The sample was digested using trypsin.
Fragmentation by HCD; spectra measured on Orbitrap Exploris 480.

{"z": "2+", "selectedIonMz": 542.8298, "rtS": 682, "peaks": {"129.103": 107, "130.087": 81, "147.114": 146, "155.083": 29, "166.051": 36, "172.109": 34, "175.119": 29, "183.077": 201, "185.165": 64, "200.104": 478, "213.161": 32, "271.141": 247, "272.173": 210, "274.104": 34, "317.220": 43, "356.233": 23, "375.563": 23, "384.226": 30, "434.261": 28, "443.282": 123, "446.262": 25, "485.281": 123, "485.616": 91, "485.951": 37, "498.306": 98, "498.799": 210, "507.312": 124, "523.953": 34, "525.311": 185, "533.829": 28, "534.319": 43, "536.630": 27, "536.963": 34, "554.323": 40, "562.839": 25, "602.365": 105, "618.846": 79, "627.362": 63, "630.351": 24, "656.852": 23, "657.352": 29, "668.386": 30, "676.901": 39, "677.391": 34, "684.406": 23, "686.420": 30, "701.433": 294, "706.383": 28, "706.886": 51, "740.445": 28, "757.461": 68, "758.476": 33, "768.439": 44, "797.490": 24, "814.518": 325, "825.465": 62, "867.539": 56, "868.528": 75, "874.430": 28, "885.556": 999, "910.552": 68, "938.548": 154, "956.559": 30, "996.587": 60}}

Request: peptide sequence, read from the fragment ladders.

For the precursor at m/z 542.8298 in charge state 2+, the neutral mass is 1083.645 Da.

y ladder from the C-terminus, baseline water + proton = 19.018:
y1 147.114: +128.096 = K
y3 317.220: +170.106 = a gap, perhaps A + V, or G + L/I
y4 446.262: +129.042 = E
y5 602.365: +156.103 = R
y6 701.433: +99.068 = V
y7 814.518: +113.085 = L/I
y8 885.556: +71.038 = A
Remaining mass between the last y ion and MH+: 199.10 = a gap, perhaps A + Q

b series, N-terminal end first, starting from the mass of a proton (1.007):
b2 200.104: +199.097 = a gap, perhaps A + Q
b3 271.141: +71.037 = A
b4 384.226: +113.085 = L/I
b? 768.439: +384.213 = an unread stretch
b? 825.465: +57.026 = G
b? 938.548: +113.083 = L/I
The gap from the last b ion to the whole peptide (MH+, less water) is 128.09, which corresponds to K

Together the steps give <199.097>ALVREGLK, with each open stretch written as its mass. Any L could be I.

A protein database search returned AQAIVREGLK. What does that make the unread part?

199.097 Da is AQ, whose residues add up to 199.096.
Calculated mass 1083.640 Da; observed 1083.645 Da.

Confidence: 99%
Ions assigned: 129.103 is y1-H2O, 130.087 is y1-NH3, 147.114 is y1, 172.109 is a2, 183.077 is b2-NH3, 185.165 is int(IV-CO), 200.104 is b2, 213.161 is int(IV), 271.141 is b3, 317.220 is y3, 356.233 is a4, 384.226 is b4, 443.282 is y8^2+, 446.262 is y4, 498.306 is y9-H2O^2+, 498.799 is y9-NH3^2+, 507.312 is y9^2+, 533.829 is parent-H2O^2+, 534.319 is parent-NH3^2+, 602.365 is y5, 684.406 is y6-NH3, 701.433 is y6, 740.445 is a7, 768.439 is b7, 797.490 is y7-NH3, 814.518 is y7, 825.465 is b8, 867.539 is y8-H2O, 868.528 is y8-NH3, 885.556 is y8, 910.552 is a9, 938.548 is b9, 996.587 is y9-NH3